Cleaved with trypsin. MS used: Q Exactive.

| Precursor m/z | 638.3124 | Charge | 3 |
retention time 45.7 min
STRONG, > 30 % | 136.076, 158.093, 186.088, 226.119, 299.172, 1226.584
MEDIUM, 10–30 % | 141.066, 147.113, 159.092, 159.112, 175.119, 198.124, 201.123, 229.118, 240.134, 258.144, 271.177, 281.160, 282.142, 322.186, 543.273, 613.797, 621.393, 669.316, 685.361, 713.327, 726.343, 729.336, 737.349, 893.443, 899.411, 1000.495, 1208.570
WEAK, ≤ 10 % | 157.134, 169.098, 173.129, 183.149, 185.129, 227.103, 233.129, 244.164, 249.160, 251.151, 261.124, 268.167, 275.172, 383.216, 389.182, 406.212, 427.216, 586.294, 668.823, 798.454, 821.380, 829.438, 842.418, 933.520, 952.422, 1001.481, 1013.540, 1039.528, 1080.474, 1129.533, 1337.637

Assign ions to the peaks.
147.113 y1+ | 275.172 y2+ | 406.212 y3+ | 543.273 y4+ | 729.336 y6+ | 842.418 y7+ | 1000.495 y9+ | 1129.533 y10+ | 1226.584 y11+ | 613.797 y11++ | 186.088 b2+ | 299.172 b3+ | 258.144 y2-NH3+ | 389.182 y3-NH3+ | 1208.570 y11-H2O+ | 668.823 y12-H2O++ | 669.316 y12-NH3++ | 281.160 b3-H2O+ | 282.142 b3-NH3+ | 158.093 a2+ | 271.177 a3+ | 157.134 internal-AL-CO | 185.129 internal-AL | 198.124 internal-PQ-CO | 226.119 internal-PQ | 227.103 internal-PE | 233.129 internal-YP-CO | 261.124 internal-YP | 136.076 Y immonium

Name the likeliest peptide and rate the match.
{"NALYPQPEGTLGEHMQK": "confident, 99%"}

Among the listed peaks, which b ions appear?
b2 and b3.